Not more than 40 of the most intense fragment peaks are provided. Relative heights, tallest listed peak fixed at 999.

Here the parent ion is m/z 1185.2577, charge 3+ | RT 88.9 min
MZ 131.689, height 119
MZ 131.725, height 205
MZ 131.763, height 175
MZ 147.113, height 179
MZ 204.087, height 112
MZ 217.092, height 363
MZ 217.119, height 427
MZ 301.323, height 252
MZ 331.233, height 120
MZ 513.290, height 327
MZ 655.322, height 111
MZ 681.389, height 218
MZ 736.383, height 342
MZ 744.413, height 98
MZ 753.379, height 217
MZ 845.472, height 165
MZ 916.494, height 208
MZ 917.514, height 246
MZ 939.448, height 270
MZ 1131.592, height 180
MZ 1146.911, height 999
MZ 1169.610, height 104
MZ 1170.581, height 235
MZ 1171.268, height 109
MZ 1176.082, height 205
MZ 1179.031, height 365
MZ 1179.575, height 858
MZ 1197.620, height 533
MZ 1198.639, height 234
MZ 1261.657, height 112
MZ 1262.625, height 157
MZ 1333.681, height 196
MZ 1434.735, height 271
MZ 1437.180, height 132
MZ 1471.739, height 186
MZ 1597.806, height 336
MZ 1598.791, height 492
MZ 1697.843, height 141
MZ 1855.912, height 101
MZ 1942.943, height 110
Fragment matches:
y1: 147.113
y10²⁺: 513.290
y7: 681.389
y14²⁺: 736.383
y17²⁺: 939.448
y32³⁺: 1146.911
p-NH3³⁺: 1179.575
b11: 1197.620
b26²⁺: 1437.180
y14: 1471.739
Best candidate: DPSVTQVTRNVPPGLDEYNPFSDSRTPPPGSVK (0.60)
Measured neutral mass: 3552.751 Da

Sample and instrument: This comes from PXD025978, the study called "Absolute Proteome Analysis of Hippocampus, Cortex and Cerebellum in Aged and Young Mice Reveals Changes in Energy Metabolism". Organism of origin: Mus musculus. Sample conditions: strain: C57BL/10J; extract: SDS lysate, MED FASP LysC and trypsin digest. Digested with trypsin. MS2 spectra: HCD, acquired on Q Exactive HF.